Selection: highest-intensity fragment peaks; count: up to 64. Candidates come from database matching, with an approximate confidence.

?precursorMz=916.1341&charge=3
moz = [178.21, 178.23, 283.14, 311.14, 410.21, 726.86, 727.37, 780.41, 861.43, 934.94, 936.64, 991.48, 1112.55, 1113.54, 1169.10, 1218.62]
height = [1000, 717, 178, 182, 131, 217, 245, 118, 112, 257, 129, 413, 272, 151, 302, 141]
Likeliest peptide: YFVLK(+114.04)LETADAPARLEYYENAR - strong
Modifications: a diglycine remnant of ubiquitin on K5
Molecular formula: C125H188N32O38
Calculated mass: 2745.3762 Da
Error: +1.5 ppm
Backbone bonds with an ion: 6 of 21
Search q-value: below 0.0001
Source protein: Insulin receptor substrate 4 (IRS4, O14654)
Measured neutral mass: 2745.380 Da
What each peak is:
y17²⁺: 991.48
y19²⁺: 1169.10
y18²⁺: 1112.55
y16²⁺: 934.94
y12²⁺+i: 727.37
y12²⁺: 726.86
b2: 311.14
a2: 283.14
y20²⁺: 1218.62
b3: 410.21
y15-H2O²⁺: 861.43

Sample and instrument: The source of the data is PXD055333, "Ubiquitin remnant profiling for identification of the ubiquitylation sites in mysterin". The sample was sourced from Homo sapiens. Recorded for this sample: strain: HEK293T; material: cells; genotype: mysterin RING finger mutant (H4014N) overexpression; extract: K-ε-GG ubiquitin remnant peptide enrichment. Digested with trypsin. Run on Orbitrap Fusion Lumos, fragmented with HCD.